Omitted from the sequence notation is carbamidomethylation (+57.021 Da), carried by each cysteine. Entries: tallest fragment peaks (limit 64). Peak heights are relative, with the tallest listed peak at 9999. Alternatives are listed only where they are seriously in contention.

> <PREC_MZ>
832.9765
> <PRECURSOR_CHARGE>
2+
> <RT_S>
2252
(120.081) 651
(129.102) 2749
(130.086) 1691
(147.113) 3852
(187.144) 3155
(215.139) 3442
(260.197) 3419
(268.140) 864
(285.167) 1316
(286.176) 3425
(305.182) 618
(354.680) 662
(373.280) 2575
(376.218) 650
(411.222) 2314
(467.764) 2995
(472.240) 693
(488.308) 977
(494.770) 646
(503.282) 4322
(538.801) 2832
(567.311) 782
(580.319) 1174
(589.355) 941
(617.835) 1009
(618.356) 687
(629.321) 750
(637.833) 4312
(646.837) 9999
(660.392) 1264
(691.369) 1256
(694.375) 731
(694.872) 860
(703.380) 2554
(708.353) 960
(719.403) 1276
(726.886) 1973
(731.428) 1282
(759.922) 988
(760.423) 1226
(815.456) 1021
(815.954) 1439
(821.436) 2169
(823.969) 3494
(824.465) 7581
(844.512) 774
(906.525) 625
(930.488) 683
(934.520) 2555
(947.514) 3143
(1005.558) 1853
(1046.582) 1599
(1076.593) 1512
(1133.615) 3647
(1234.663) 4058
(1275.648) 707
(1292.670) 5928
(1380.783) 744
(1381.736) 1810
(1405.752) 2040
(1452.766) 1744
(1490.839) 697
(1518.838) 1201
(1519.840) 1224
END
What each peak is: 129.102 y(1)-H2O | 130.086 y(1)-NH3 | 147.113 y(1) | 260.197 y(2) | 268.140 b(2)-NH3 | 285.167 b(2) | 373.280 y(3) | 411.222 b(7)++ | 467.764 b(8)++ | 488.308 y(4) | 494.770 b(9)-NH3++ | 503.282 b(9)++ | 538.801 b(10)++ | 580.319 b(11)-H2O++ | 589.355 y(5) | 637.833 b(12)-H2O++ | 646.837 b(12)++ | 660.392 y(6) | 694.375 b(13)-H2O++ | 694.872 b(13)-NH3++ | 703.380 b(13)++ | 708.353 b(6) | 731.428 y(7) | 759.922 b(14)++ | 760.423 b(14)++ M+1 | 821.436 b(7) | 823.969 parent-H2O++ | 824.465 parent-NH3++ | 844.512 y(8) | 906.525 a(8) | 934.520 b(8) | 1005.558 b(9) | 1076.593 b(10) | 1275.648 b(12)-NH3 | 1292.670 b(12) | 1380.783 y(13) | 1405.752 b(13) | 1490.839 a(14) | 1518.838 b(14) | 1519.840 b(14) M+1
Best candidate: QRHNTALLAATDLLK [99%]
Modifications: none; Theoretical neutral mass: 1663.9370 Da; Bonds covered: 10 of 14; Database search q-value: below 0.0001; Protein's organism: Homo sapiens; Residues whose order the peaks leave open: Q1-R2, H3-A6
Another precursor seems to contribute: TLAFTSVDLTNKATGK (2+, m/z 833.95): 215.139 b(2) | 286.176 b(3) | 305.182 y(3) | 376.218 y(4) | 618.356 y(6) | 719.403 y(7) | 947.514 y(9) | 1046.582 y(10) | 1133.615 y(11) | 1234.663 y(12) | 1381.736 y(13) | 1452.766 y(14)

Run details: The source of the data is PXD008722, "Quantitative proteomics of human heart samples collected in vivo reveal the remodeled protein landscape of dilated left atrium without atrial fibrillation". Sample species: Homo sapiens. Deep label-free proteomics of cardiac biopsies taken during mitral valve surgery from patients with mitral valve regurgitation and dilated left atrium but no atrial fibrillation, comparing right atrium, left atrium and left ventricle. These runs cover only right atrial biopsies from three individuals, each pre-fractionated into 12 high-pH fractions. Recorded for this sample: material: right atrium biopsy; clinical group: mitral valve regurgitation; fraction: 5. Protease used: trypsin. Fragmentation was carried out by HCD, with Q Exactive as the instrument.